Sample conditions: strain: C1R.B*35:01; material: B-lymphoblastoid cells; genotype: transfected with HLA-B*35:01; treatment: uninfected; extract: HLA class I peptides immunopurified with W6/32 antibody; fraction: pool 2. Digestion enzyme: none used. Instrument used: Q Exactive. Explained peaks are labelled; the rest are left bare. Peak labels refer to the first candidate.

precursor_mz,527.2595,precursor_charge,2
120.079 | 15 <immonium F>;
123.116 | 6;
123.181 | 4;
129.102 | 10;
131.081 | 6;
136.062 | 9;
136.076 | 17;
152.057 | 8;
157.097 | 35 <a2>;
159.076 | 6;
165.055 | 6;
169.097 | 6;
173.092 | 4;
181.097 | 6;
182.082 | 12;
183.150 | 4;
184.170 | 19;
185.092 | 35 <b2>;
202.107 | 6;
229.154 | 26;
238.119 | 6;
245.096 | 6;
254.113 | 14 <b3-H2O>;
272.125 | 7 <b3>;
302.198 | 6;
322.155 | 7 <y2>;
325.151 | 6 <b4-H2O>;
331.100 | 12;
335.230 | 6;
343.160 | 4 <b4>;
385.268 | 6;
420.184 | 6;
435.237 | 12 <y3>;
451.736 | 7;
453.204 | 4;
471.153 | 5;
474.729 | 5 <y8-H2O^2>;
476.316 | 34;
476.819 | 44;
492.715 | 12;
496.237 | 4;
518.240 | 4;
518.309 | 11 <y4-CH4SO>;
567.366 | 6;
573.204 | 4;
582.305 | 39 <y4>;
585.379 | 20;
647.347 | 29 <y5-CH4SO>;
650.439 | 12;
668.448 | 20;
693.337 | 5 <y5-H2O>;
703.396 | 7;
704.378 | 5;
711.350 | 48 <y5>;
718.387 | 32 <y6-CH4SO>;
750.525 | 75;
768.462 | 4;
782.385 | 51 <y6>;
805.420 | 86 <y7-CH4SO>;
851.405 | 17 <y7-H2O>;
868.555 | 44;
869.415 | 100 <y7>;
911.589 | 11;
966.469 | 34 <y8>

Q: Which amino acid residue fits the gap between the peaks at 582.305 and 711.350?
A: The match is glutamate (E): gap 129.045, residue mass 129.043.

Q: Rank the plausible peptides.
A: {"SPSAEFLRM[Oxidation]": "99%"}

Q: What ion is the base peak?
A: m/z 869.415: y7, the last 7 residues (SAEFLRM), charge 1+.